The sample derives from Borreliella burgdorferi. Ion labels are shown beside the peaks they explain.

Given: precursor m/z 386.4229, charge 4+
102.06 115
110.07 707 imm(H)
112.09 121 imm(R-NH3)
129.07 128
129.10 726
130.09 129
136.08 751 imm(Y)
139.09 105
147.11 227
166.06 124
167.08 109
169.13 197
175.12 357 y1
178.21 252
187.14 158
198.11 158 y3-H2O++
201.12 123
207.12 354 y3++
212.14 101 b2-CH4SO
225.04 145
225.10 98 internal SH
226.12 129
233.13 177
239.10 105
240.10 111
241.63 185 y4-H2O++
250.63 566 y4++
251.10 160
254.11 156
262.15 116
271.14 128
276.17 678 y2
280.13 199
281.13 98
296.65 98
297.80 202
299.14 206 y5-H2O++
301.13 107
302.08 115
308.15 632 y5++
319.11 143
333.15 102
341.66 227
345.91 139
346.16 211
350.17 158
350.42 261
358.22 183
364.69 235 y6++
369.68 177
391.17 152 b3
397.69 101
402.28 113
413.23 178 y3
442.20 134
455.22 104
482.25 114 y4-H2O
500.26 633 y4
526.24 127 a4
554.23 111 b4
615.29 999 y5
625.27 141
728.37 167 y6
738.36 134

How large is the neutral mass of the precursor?
1541.662 Da [(m/z − 1.00728) × 4].

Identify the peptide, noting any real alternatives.
M[Oxidation]KDYNM[Oxidation]IDSHTR 99%